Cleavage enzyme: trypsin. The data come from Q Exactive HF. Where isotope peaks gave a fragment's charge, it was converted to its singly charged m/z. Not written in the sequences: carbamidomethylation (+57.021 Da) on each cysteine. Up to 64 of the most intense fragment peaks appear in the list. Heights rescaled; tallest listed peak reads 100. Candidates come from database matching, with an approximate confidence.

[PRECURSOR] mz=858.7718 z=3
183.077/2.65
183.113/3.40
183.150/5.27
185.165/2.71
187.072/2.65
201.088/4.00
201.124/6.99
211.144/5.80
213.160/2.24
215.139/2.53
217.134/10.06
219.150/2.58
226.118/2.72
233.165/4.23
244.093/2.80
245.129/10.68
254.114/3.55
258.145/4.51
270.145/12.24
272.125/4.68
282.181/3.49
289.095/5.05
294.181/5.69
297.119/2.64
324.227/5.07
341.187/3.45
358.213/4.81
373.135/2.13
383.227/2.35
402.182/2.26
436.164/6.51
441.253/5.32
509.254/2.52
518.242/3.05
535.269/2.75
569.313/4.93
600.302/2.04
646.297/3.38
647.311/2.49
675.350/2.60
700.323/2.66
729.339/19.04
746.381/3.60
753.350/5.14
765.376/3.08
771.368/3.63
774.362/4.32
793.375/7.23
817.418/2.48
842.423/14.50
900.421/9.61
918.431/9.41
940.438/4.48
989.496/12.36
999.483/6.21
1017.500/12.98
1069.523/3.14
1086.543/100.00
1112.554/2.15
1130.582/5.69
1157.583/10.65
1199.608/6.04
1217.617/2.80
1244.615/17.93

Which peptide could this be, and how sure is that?
EAAANDKAFVLSLSAPFICQFFK
Estimated confidence: high

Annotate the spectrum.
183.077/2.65 b2-H2O
183.113/3.40 int. LS-H2O
183.150/5.27 ?
185.165/2.71 int. VL-CO
187.072/2.65 ?
201.088/4.00 b2
201.124/6.99 int. LS
211.144/5.80 ?
213.160/2.24 int. VL
215.139/2.53 ?
217.134/10.06 int. PF-CO
219.150/2.58 ?
226.118/2.72 ?
233.165/4.23 ?
244.093/2.80 ?
245.129/10.68 int. PF
254.114/3.55 b3-H2O
258.145/4.51 ?
270.145/12.24 ?
272.125/4.68 b3
282.181/3.49 ?
289.095/5.05 int. CQ
294.181/5.69 y2
297.119/2.64 ?
324.227/5.07 ?
341.187/3.45 ?
358.213/4.81 int. PFI
373.135/2.13 ?
383.227/2.35 ?
402.182/2.26 int. ICQ
436.164/6.51 int. CQF
441.253/5.32 y3
509.254/2.52 b10++
518.242/3.05 int. PFIC
535.269/2.75 ?
569.313/4.93 y4
600.302/2.04 b12-H2O++
646.297/3.38 ?
647.311/2.49 ?
675.350/2.60 ?
700.323/2.66 b7
729.339/19.04 y5
746.381/3.60 ?
753.350/5.14 b8-H2O
765.376/3.08 ?
771.368/3.63 b8
774.362/4.32 ?
793.375/7.23 int. PFICQF
817.418/2.48 ?
842.423/14.50 y6
900.421/9.61 b9-H2O
918.431/9.41 b9
940.438/4.48 ?
989.496/12.36 y7
999.483/6.21 b10-H2O
1017.500/12.98 b10
1069.523/3.14 y8-NH3
1086.543/100.00 y8
1112.554/2.15 ?
1130.582/5.69 b11
1157.583/10.65 y9
1199.608/6.04 b12-H2O
1217.617/2.80 b12
1244.615/17.93 y10